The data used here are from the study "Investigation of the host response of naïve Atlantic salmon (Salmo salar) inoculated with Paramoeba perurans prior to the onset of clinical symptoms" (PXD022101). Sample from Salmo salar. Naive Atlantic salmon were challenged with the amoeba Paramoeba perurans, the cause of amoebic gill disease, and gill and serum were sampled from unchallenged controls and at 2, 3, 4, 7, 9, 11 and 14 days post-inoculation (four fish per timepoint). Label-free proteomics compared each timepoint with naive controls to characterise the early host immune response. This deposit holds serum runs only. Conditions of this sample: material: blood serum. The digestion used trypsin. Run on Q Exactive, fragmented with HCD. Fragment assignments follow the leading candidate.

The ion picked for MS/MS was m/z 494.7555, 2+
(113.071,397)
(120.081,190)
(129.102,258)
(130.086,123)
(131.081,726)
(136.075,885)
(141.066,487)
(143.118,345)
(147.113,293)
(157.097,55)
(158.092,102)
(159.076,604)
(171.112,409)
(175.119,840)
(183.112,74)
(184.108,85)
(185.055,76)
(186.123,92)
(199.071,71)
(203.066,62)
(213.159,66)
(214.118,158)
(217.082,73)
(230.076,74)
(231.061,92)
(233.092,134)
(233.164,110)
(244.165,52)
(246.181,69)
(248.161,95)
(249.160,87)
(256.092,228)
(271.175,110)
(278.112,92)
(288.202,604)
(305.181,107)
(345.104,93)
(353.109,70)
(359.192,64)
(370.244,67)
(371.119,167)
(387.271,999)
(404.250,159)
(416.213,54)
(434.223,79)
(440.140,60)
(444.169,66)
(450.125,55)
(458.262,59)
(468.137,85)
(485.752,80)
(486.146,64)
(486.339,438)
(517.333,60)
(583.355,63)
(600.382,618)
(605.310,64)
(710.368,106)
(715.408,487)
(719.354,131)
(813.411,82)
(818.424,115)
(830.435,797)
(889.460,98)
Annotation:
131.081 a2+
141.066 b2-H2O+
158.092 y1-NH3+
159.076 b2+
175.119 y1+
186.123 int(NV-CO)
199.071 int(TD-H2O)
203.066 int(DD-CO)
213.159 int(VL)
214.118 int(NV)
217.082 int(TD)
230.076 int(DN)
231.061 int(DD)
256.092 b3-H2O+
271.175 y2-NH3+
288.202 y2+
345.104 int(DDN)
370.244 y3-NH3+
371.119 b4-H2O+
387.271 y3+
444.169 int(DDNV)
485.752 precursor-H2O++
486.146 b5-NH3+
486.339 y4+
583.355 y5-NH3+
600.382 y5+
715.408 y6+
813.411 y7-NH3+
830.435 y7+
Top candidate: GTDDNVVLR, 99%
PTMs: none
Chemical formula: C40H69N13O16
Monoisotopic mass: 987.4985 Da
Share of listed intensity explained: 62%
Observed mass: 987.496 Da